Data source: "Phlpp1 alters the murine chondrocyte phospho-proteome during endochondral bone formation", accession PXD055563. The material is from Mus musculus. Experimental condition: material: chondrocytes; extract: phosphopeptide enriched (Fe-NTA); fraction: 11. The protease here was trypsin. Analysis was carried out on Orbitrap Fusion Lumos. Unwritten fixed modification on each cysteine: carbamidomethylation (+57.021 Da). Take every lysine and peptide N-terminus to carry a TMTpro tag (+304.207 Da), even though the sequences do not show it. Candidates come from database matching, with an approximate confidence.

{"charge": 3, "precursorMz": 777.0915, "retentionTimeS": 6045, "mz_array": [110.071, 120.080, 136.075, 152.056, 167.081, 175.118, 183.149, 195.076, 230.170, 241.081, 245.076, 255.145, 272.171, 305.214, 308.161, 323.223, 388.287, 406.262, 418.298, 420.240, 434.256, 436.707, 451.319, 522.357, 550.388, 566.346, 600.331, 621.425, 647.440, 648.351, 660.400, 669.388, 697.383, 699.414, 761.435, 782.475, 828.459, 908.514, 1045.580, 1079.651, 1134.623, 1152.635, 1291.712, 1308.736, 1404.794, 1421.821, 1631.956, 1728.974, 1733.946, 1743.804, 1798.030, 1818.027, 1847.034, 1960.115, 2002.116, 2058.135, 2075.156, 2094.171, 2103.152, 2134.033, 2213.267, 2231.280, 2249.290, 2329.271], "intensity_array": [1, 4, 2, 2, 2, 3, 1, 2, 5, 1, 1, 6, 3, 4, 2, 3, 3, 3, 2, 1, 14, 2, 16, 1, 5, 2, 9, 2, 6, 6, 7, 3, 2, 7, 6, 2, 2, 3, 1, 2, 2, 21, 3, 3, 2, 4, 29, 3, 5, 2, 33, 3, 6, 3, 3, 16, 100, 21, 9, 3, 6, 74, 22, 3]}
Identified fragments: 175.12 = y1 | 255.15 = y2-NH3 | 272.17 = y2 | 305.21 = intact tag | 406.26 = a1 | 434.26 = b1 | 600.33 = b3-H3PO4 | 697.38 = b4-H3PO4 | 699.41 = y7 | 828.46 = y8 | 1079.65 = b7-H3PO4 | 1134.62 = y11-H2O | 1152.64 = y11 | 1291.71 = y12-NH3 | 1308.74 = y12 | 1404.79 = y13-NH3 | 1421.82 = y13 | 1631.96 = y15 | 1733.95 = b14-H3PO4 | 1798.03 = y17-H3PO4 | 1847.03 = b15-H3PO4 | 1960.12 = b16-H3PO4 | 2329.27 = parent
Best hit: EPS(ph)PILRPNLEGSGLLPR (99%)
Mods: phosphorylation on S3 | Elemental formula: C94[13C]7H171N26[15N]2O32P | Calculated monoisotopic mass: 2328.2527 Da | Precursor mass error: -0.0 ppm | Intensity explained: 32% | Cleavages seen: 9 of 17 | Protein: E3 ubiquitin-protein ligase TRIM56 (Trim56, Q80VI1) | Residues: 452-469 | Taxon: Mus musculus | Order not fixed by the main ion series: P2-S3, P4-I5, P8-L10, G12-L16